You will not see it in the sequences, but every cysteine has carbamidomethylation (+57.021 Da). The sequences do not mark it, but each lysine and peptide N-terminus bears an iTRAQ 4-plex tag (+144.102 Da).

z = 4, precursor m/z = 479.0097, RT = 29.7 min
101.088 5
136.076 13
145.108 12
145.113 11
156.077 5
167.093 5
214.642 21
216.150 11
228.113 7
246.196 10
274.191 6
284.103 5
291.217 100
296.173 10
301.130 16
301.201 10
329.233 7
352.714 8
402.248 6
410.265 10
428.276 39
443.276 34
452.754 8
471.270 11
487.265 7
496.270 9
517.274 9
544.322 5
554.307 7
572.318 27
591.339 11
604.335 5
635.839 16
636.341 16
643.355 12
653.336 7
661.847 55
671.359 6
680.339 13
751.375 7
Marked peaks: 291.217 y_1, 428.276 y_2, 214.642 y_2(2+), 591.339 y_3, 296.173 y_3(2+), 554.307 y_6(2+), 635.839 y_7(2+), 671.359 y_8(2+), 216.150 b_1, 329.233 b_2, 443.276 b_3, 572.318 b_4, 643.355 b_5, 604.335 b_8(2+), 661.847 b_9(2+), 274.191 y_1-NH3, 410.265 y_2-H2O, 653.336 b_9-NH3(2+), 544.322 a_4, 301.130 internal-YH, 402.248 internal-KE, 517.274 internal-KED, 680.339 internal-YKED, 136.076 imm Y, 636.341 y_7(2+) M+1
Assignment: AINEAYKEDYHK [99%]
Modifications: only the fixed ones
Mass error: +2.1 ppm
Share of listed intensity explained: 79%
Backbone bonds with an ion: 10 of 11
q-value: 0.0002

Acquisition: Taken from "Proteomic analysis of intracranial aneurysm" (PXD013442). The sample material stems from Homo sapiens. Proteins were digested with trypsin. Note that the data were acquired on LTQ Orbitrap with HCD fragmentation.